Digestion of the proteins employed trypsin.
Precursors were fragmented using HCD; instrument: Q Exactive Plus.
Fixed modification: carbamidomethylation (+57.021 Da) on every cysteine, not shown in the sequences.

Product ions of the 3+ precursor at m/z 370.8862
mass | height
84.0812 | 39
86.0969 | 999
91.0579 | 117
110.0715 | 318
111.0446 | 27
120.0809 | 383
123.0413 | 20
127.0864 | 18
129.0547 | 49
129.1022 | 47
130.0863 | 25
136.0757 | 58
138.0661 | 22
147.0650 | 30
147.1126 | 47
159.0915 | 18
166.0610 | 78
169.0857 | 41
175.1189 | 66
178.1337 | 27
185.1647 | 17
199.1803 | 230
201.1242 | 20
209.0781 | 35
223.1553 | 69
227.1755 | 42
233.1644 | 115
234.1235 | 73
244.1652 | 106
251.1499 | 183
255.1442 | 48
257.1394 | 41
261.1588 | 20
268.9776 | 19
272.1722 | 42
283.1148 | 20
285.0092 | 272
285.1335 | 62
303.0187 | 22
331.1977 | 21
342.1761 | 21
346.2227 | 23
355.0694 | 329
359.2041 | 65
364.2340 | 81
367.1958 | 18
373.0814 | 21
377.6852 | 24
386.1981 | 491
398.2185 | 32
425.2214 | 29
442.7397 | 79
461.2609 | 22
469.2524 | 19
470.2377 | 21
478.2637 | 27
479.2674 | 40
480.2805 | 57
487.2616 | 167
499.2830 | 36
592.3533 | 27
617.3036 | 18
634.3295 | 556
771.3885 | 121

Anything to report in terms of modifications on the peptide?
Modifications to report: none.

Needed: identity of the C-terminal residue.
Arginine, written R.

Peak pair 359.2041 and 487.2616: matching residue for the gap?
Measured gap 128.0575 versus residue mass 128.0586: a match to glutamine (Q).

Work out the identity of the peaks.
y(1) (175.1189) | y(2) (272.1722) | y(3) (359.2041) | y(4) (487.2616) | y(5) (634.3295) | y(6) (771.3885) | y(6)^2 (386.1981) | y(7)^2 (442.7397) | y(8)^2 (499.2830) | b(2) (227.1755) | y(2)-17 (255.1442) | y(3)-17 (342.1761) | y(4)-18 (469.2524) | y(4)-17 (470.2377) | y(5)-17 (617.3036) | y(6)-17^2 (377.6852) | a(2) (199.1803) | internal LH-28 (223.1553) | internal LH (251.1499) | internal HF-28 (257.1394) | internal HF (285.1335) | internal LLH (364.2340) | internal LHF (398.2185) | Imm-L/I (86.0969) | Imm-H (110.0715) | Imm-F (120.0809)

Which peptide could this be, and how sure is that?
LLLHFQSPR
Confidence: secure, 99%